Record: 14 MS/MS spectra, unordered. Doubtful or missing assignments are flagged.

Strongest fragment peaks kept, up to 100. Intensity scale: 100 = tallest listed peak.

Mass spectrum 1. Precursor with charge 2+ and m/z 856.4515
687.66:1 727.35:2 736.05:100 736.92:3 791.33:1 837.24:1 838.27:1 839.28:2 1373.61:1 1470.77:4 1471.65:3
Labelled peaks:
1470.77: y13
736.05: y13++
1471.65: y13 M+1
Leading candidate: IQPPAGMHYTSQLLR
Confidence in the match: 60%
Next best: something else, probability 40%

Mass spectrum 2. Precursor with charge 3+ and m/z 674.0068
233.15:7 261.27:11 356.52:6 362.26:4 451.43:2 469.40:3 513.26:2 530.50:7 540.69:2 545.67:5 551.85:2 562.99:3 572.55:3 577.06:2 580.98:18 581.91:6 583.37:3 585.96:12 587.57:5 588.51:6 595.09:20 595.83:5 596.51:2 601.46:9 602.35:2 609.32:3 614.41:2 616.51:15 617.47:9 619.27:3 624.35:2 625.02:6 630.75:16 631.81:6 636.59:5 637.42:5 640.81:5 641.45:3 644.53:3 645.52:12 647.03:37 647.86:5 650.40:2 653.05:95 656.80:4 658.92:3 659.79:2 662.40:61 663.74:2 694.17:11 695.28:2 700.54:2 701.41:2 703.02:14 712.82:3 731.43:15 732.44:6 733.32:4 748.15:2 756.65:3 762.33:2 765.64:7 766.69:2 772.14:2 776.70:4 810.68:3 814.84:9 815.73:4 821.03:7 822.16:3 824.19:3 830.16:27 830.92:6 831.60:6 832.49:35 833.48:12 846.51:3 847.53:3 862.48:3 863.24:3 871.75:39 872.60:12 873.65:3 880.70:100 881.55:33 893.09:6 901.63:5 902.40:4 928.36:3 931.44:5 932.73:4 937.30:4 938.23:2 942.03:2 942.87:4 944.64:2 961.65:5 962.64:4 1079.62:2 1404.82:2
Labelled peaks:
469.40: y4
616.51: y5 +F
731.43: y6 +D
832.49: y7 +T
931.44: y8 +V
530.50: y9++ +K
644.53: y11++ +ID
765.64: y13++ +NQ
830.16: y14++ +E
880.70: y15++ +T
937.30: y16++ +L
261.27: b2 +M[+15.9949]L
362.26: b3 +T
846.51: b7
961.65: b8 +D
595.09: b10++ +KV
645.52: b11++ +T
1404.82: b12 +D
703.02: b12++
901.63: b15++ +FIH
601.46: b15+++
630.75: b16+++ +S
871.75: y15-H2O++
585.96: b10-H2O++
694.17: b12-H2O++
233.15: a2
732.44: y6 M+1
833.48: y7 M+1
Leading candidate: M[+15.9949]LTENQIDKVTDFIHSL
Confidence in the match: 98%
PTMs: oxidation on M1 | Precursor mass error: +0.1 ppm

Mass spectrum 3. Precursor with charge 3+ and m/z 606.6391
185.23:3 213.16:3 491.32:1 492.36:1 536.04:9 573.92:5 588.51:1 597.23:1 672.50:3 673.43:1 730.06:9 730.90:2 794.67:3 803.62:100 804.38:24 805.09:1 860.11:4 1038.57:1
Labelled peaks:
491.32: y4
672.50: y12++
730.06: y13++ +D
803.62: y14++ +F
536.04: y14+++
860.11: y15++ +I
573.92: y15+++
213.16: b2 +VI
185.23: a2
Leading candidate: VIFDDTAHDVVDTSKR
Confidence in the match: 90%
PTMs: none | Precursor mass error: -0.0 ppm

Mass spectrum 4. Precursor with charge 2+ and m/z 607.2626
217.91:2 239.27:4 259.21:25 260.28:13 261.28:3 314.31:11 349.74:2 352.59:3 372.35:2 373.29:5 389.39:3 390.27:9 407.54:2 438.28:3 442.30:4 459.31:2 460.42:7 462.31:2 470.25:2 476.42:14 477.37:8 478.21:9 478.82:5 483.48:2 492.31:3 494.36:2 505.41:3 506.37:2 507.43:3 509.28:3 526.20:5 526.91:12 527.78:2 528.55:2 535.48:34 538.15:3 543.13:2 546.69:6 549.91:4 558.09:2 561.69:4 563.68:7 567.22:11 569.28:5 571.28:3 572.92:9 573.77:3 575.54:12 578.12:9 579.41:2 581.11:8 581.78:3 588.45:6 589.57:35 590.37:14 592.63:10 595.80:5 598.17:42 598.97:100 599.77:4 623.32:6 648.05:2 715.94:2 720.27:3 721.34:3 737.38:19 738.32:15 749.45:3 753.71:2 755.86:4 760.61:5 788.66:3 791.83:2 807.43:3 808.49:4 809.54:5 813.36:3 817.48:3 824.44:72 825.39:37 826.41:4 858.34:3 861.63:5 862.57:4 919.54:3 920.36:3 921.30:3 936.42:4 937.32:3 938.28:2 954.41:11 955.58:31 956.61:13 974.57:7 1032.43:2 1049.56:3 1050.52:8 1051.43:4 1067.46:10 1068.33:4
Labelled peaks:
260.28: y2 +LK
389.39: y3 +E
476.42: y4 +S
623.32: y5 +M[+15.9949]
737.38: y6 +N
824.44: y7 +S
955.58: y8 +M
478.21: y8++
535.48: y9++ +N
259.21: b3 +SGN
390.27: b4 +M
954.41: b9
1067.46: b10 +L
373.29: b4-NH3
721.34: b7-NH3
936.42: b9-H2O
1049.56: b10-H2O
1050.52: b10-NH3
598.17: prec-H2O++
956.61: y8 M+1
1068.33: b10 M+1
Leading candidate: SGNMSNM[+15.9949]SELK
Confidence in the match: 99%
PTMs: oxidation on M7 | Precursor mass error: -0.7 ppm

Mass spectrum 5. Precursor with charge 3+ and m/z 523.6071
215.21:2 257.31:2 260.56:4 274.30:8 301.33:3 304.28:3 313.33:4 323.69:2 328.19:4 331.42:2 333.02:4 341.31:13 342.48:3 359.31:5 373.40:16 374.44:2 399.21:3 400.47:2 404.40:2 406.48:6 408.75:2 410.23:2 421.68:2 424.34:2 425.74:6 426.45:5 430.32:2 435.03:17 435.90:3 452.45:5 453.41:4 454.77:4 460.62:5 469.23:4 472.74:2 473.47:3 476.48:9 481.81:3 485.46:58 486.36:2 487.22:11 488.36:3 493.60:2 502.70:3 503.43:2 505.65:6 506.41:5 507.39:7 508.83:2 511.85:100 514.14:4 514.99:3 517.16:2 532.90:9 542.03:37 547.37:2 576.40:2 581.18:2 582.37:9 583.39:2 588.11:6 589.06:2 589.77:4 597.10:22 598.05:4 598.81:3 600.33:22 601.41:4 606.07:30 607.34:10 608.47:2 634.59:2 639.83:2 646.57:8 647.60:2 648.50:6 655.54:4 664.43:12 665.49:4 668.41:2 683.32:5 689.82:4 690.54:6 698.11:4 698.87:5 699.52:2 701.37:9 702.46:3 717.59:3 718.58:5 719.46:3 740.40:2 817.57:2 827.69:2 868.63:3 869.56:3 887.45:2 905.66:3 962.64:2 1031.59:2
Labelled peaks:
274.30: y2 +VR
373.40: y3 +V
607.34: y5 +SF
664.43: y6 +G
435.03: y8++ +GF
485.46: y9++ +T
542.03: y10++ +L
606.07: y11++ +Q
698.87: y13++ +SV
487.22: b5
600.33: b6 +L
701.37: b7 +T
476.48: y9-H2O++
532.90: y10-H2O++
597.10: y11-H2O++
469.23: b5-H2O
582.37: b6-H2O
740.40: b8-H2O
887.45: b9-H2O
374.44: y3 M+1
488.36: b5 M+1
583.39: b6-H2O M+1
601.41: b6 M+1
608.47: y5 M+1
665.49: y6 M+1
702.46: b7 M+1
Leading candidate: GDSVQLTGFGSFVVR
Confidence in the match: 99%
PTMs: none | Precursor mass error: +0.0 ppm

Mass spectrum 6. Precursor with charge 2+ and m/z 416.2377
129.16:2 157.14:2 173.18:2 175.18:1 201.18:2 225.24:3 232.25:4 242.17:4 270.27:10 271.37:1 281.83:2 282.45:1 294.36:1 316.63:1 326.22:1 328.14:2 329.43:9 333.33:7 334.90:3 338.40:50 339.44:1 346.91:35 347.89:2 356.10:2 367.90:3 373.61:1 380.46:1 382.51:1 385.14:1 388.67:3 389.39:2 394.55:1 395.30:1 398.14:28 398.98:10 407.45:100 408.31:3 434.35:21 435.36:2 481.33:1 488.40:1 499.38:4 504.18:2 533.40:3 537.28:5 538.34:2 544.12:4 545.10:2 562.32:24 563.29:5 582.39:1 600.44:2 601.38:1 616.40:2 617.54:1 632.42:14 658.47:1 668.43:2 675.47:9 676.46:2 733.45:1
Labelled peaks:
232.25: y2 +GR
333.33: y3 +T
434.35: y4 +T
562.32: y5 +Q
675.47: y6 +I
338.40: y6++
270.27: b3 +GVI
499.38: b5 +QT
600.44: b6 +T
329.43: y6-H2O++
242.17: a3
407.45: prec-H2O++
435.36: y4 M+1
563.29: y5 M+1
676.46: y6 M+1
Leading candidate: GVIQTTGR
Confidence in the match: 99%
PTMs: none | Precursor mass error: -0.2 ppm

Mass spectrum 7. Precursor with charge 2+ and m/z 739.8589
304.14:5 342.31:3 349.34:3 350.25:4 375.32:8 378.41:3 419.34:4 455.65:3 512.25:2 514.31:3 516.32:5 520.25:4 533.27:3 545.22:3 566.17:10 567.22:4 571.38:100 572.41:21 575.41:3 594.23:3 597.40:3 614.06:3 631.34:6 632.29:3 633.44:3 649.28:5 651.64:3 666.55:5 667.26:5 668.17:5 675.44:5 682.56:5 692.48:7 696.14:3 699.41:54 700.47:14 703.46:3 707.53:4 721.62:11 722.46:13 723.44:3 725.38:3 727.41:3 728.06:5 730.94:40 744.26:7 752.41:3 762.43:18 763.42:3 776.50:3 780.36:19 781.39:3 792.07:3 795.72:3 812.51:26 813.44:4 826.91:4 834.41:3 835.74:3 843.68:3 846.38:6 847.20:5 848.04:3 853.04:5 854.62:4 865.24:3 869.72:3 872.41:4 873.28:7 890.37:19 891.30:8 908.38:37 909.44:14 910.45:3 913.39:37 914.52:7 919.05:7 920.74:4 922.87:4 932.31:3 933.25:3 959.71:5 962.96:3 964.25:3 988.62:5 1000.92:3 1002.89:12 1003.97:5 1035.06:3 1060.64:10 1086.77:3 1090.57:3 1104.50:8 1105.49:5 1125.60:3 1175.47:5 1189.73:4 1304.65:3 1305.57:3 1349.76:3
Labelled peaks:
304.14: y2 +ER
375.32: y3 +A
571.38: y5 +PV
699.41: y6 +Q
812.51: y7 +L
913.39: y8 +T
1060.64: y9 +F
1189.73: y10 +E
566.17: b5
667.26: b6 +T
780.36: b7 +L
908.38: b8 +Q
1104.50: b10 +PV
649.28: b6-H2O
762.43: b7-H2O
890.37: b8-H2O
752.41: a7
730.94: prec-H2O++
567.22: b5 M+1
572.41: y5 M+1
700.47: y6 M+1
763.42: b7-H2O M+1
781.39: b7 M+1
813.44: y7 M+1
909.44: b8 M+1
914.52: y8 M+1
1105.49: b10 M+1
Leading candidate: SSDEFTLQPVAER
Confidence in the match: 99%
PTMs: none | Precursor mass error: -1.1 ppm

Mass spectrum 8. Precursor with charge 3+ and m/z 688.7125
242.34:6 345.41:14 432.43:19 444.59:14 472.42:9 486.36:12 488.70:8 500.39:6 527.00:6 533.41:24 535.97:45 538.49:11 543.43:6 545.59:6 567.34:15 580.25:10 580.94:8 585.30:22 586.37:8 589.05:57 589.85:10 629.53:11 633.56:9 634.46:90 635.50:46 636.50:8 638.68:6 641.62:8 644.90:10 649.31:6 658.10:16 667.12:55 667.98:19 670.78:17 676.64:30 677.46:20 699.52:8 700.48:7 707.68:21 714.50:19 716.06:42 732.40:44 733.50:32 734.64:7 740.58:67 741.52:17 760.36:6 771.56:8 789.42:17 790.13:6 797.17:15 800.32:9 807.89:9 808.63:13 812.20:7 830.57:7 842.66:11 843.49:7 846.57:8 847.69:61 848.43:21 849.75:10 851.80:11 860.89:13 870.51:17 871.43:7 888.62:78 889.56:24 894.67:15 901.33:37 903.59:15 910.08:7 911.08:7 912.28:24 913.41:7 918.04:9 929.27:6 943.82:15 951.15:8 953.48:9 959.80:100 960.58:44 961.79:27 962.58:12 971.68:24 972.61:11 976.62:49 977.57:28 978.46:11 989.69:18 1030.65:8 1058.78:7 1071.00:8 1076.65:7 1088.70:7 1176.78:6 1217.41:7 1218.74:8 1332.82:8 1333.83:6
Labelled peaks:
345.41: y3 +VVK
432.43: y4 +S
533.41: y5 +T
634.46: y6 +T
733.50: y7 +V
976.62: y9 +EN
538.49: y10++ +V
1176.78: y11 +T
589.05: y11++
638.68: y12++ +V
1332.82: y13 +G
667.12: y13++
740.58: y14++ +F
797.17: y15++ +L
912.28: y17++ +ET
242.34: b3 +AAV
472.42: b5 +ET
585.30: b6 +L
732.40: b7 +F
789.42: b8 +G
888.62: b9 +V
989.69: b10 +T
1088.70: b11 +V
716.06: b14++ +ENV
910.08: b18++
959.80: b19++ +V
830.57: y8-NH3
629.53: y12-H2O++
567.34: b6-H2O
714.50: b7-H2O
771.56: b8-H2O
870.51: b9-H2O
486.36: b10-H2O++
535.97: b11-H2O++
901.33: b18-H2O++
847.69: y16++ or y8
586.37: b6 M+1
635.50: y6 M+1
734.64: y7 M+1
871.43: b9-H2O M+1
889.56: b9 M+1
977.57: y9 M+1
1333.83: y13 M+1
Leading candidate: AAVETLFGVTVENVTTSVVK
Confidence in the match: 90%
Next best: AAIESLFGVTVENVTTSVVK, probability 5%
PTMs: none | Precursor mass error: +0.3 ppm

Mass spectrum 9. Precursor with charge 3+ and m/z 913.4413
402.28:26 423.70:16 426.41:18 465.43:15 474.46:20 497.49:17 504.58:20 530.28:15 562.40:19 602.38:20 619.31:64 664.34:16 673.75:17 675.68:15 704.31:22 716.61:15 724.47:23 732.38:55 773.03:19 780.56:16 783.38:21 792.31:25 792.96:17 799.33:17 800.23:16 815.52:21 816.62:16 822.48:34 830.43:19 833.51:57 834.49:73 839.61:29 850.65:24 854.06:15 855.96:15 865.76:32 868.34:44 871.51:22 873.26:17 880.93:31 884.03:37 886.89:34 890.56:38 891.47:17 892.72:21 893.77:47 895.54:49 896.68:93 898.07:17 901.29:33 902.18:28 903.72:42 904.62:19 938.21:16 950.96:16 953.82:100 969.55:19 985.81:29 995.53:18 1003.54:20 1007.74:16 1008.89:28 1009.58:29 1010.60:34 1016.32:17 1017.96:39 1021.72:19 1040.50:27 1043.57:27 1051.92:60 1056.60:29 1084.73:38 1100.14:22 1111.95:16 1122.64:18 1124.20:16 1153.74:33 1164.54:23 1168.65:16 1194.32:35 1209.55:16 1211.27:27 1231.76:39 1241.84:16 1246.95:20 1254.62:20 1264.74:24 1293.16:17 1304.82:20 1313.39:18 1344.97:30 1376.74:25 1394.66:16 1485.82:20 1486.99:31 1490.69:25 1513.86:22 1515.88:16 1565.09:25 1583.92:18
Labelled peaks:
562.40: y5
619.31: y6 +G
732.38: y7 +I
833.51: y8 +T
1231.76: y12
773.03: y15++ +SIL
1017.96: y19++
704.31: b7
1194.32: b11
1394.66: b13 +SI
953.82: b18++
1043.57: y10-NH3
Leading candidate: ESGDDTVFETLSILGNNITIGGTDNR
Confidence in the match: 90%
PTMs: none | Precursor mass error: -0.8 ppm

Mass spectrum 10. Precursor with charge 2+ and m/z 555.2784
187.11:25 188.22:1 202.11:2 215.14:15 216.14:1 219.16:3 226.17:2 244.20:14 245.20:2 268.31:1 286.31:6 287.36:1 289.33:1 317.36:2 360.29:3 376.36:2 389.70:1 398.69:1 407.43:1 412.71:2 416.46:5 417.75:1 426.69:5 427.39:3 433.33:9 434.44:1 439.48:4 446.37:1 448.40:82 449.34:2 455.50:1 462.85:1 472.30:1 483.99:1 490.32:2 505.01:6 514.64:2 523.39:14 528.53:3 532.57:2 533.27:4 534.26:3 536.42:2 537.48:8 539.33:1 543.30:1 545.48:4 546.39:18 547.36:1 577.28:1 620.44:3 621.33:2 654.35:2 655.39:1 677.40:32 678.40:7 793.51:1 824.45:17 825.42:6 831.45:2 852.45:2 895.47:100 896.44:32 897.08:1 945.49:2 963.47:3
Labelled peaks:
317.36: y3 +GLK
533.27: y5 +SE
620.44: y6 +S
677.40: y7 +G
824.45: y8 +M[+15.9949]
412.71: y8++
895.47: y9 +A
448.40: y9++
505.01: y10++ +I
215.14: b2 +TI
286.31: b3 +A
433.33: b4 +M[+15.9949]
963.47: b10
187.11: a2
546.39: prec-H2O++
434.44: b4 M+1
678.40: y7 M+1
825.42: y8 M+1
896.44: y9 M+1
Leading candidate: TIAM[+15.9949]GSSEGLK
Confidence in the match: 99%
PTMs: oxidation on M4 | Precursor mass error: -1.1 ppm

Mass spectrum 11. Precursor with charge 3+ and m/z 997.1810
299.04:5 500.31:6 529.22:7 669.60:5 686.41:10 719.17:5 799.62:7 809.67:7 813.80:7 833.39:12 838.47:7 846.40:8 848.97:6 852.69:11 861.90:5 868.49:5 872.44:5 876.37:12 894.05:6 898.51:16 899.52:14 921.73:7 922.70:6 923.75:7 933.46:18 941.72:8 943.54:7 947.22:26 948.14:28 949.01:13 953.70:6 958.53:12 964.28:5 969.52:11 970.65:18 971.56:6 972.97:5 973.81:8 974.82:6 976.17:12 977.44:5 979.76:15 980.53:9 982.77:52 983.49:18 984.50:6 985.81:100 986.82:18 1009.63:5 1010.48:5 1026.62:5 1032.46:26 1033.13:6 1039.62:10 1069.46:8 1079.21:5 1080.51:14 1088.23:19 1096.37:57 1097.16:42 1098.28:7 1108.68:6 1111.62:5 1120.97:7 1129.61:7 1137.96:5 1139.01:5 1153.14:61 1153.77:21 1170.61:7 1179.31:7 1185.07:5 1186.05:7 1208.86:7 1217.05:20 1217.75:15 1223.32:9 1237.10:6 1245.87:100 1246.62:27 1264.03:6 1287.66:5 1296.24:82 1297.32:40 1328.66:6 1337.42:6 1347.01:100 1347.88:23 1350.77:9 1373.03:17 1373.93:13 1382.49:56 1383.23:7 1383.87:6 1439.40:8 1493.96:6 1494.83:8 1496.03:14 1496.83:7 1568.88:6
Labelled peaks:
1069.46: y9
1170.61: y10 +T
947.22: y17++
982.77: y18++ +A
1032.46: y19++ +V
1096.37: y20++ +Q
1217.05: y22++ +QI
299.04: b3 +INA
686.41: b7
799.62: b8 +I
1026.62: b10 +QV
1080.51: b11-NH3
Leading candidate: INATTGQIQVAATGLNHETM[+15.9949]PSYTLTIK
Confidence in the match: 90%
PTMs: oxidation on M20 | Precursor mass error: -0.5 ppm

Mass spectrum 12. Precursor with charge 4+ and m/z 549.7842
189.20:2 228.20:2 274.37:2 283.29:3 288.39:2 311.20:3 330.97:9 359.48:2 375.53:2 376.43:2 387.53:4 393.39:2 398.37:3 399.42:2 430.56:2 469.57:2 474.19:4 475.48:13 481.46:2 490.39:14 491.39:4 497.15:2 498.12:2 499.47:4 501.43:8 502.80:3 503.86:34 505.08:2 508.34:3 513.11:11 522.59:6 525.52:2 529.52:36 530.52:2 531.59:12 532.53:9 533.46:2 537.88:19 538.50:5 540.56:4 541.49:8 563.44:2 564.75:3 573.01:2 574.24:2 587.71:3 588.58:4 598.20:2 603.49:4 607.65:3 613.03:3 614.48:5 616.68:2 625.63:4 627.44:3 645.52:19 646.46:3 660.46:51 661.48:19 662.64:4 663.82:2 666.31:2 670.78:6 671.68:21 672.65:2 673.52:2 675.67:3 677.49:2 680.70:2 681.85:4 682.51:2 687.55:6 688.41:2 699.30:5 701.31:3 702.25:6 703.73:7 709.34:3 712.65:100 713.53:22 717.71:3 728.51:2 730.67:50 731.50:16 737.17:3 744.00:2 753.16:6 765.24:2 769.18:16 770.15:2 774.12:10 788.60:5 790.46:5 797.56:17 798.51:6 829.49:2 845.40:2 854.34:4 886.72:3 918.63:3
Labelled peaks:
490.39: y4
603.49: y5 +I
660.46: y6 +G
330.97: y6++
671.68: y18+++
541.49: b5
712.65: b13++
475.48: b13+++
513.11: b14+++ or y14-H2O+++
769.18: b14++ or y14-H2O++
797.56: b15++ or b8-NH3
491.39: y4 M+1
661.48: y6 M+1
Leading candidate: ALDKLTGDNHDQDIGIEITK
Confidence in the match: 95%
PTMs: none | Precursor mass error: +0.3 ppm

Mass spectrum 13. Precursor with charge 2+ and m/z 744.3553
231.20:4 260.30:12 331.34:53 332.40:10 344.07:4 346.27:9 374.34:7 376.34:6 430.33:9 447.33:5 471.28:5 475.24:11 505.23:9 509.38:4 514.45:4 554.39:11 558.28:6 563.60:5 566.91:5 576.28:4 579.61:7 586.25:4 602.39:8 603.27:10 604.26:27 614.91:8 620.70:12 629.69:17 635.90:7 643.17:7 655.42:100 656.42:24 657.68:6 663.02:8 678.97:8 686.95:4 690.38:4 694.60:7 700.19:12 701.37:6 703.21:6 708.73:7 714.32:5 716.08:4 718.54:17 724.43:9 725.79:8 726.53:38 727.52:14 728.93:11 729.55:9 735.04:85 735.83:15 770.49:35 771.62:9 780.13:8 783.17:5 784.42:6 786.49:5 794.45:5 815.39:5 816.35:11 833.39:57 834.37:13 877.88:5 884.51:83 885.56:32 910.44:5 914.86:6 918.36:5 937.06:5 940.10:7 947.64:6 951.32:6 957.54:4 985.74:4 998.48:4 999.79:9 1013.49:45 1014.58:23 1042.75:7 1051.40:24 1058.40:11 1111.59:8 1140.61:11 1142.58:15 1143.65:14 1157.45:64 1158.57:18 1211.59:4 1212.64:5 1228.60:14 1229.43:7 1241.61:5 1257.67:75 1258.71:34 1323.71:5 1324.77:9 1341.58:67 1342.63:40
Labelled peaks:
260.30: y2 +IK
331.34: y3 +A
430.33: y4 +V
558.28: y5 +Q
655.42: y6 +P
770.49: y7 +D
884.51: y8 +N
1013.49: y9 +E
1142.58: y10 +E
1257.67: y11 +D
678.97: y12++ +V
231.20: b2 +MV
346.27: b3 +D
475.24: b4 +E
604.26: b5 +E
833.39: b7 +ND
1058.40: b9 +PQ
1157.45: b10 +V
1228.60: b11 +A
1341.58: b12 +I
586.25: b5-H2O
700.19: b6-H2O
815.39: b7-H2O
816.35: b7-NH3
1211.59: b11-NH3
1323.71: b12-H2O
576.28: a5
735.04: prec-H2O++
656.42: y6 M+1
771.62: y7 M+1
834.37: b7 M+1
885.56: y8 M+1
1014.58: y9 M+1
1158.57: b10 M+1
1229.43: b11 M+1
1258.71: y11 M+1
1342.63: b12 M+1
Leading candidate: MVDEENDPQVAIK
Confidence in the match: 99%
PTMs: none | Precursor mass error: -0.9 ppm

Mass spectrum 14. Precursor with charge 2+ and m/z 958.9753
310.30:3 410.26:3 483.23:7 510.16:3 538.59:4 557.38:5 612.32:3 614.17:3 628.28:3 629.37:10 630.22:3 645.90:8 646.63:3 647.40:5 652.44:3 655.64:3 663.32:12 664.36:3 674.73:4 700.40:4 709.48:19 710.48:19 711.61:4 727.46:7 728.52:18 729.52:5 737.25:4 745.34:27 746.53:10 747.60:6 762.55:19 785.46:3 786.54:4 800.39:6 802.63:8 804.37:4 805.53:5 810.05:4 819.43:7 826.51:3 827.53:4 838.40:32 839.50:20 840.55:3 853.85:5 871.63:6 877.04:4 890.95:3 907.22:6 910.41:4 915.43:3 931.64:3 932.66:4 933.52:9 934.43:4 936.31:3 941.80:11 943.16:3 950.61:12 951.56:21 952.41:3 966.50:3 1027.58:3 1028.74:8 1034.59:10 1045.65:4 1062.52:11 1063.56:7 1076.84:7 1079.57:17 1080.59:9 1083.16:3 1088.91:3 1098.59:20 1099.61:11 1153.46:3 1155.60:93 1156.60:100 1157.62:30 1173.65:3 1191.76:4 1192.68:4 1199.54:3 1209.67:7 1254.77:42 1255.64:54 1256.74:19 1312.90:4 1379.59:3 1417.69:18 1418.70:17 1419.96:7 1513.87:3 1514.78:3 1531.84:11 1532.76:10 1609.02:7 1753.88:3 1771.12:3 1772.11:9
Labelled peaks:
310.30: y2 +YK
652.44: y5 +NDI
709.48: y6 +G
838.40: y7 +E
951.56: y8 +I
1098.59: y9 +F
1155.60: y10 +G
1254.77: y11 +V
1417.69: y12 +Y
1531.84: y13 +N
663.32: b6
762.55: b7 +V
819.43: b8 +G
966.50: b9 +F
1079.57: b10 +I
1379.59: b13 +EGN
933.52: y8-H2O
1514.78: y13-NH3
483.23: b5-NH3
745.34: b7-NH3
1062.52: b10-NH3
1753.88: b16-NH3
664.36: b6 M+1
746.53: b7-NH3 M+1
839.50: y7 M+1
952.41: y8 M+1
1063.56: b10-NH3 M+1
1099.61: y9 M+1
1418.70: y12 M+1
1532.76: y13 M+1
Leading candidate: ASNLNYVGFIEGNDIYK
Confidence in the match: 99%
PTMs: none | Precursor mass error: +2.3 ppm

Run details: The study's record names Bathymodiolus thermophilus and Bathymodiolus azoricus. Recorded for this sample: material: gill tissue. Peptides were produced with trypsin as the protease. Fragment masses are of low resolution, good to about 0.5 m/z.